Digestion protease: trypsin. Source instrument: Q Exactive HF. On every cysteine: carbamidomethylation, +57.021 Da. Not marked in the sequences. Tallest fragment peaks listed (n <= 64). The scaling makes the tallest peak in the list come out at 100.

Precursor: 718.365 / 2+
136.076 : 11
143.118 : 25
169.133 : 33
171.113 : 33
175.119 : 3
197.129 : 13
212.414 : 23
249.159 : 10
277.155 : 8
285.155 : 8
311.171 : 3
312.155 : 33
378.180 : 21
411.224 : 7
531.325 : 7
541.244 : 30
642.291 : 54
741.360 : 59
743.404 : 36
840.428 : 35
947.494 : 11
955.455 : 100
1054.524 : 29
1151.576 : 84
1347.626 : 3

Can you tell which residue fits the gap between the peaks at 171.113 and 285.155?
The gap is 114.042, which matches asparagine (N), residue mass 114.043.

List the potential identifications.
VANPVDVVTYCAK
Confidence: 99%

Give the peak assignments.
immonium Y 136.076, a2 143.118, int(PV-CO) 169.133, b2 171.113, int(PV) 197.129, b3 285.155, int(NPV) 311.171, int(PVD) 312.155, y3 378.180, int(PVDV) 411.224, y4 541.244, y5 642.291, y6 741.360, y7 840.428, y8 955.455, y9 1054.524, y10 1151.576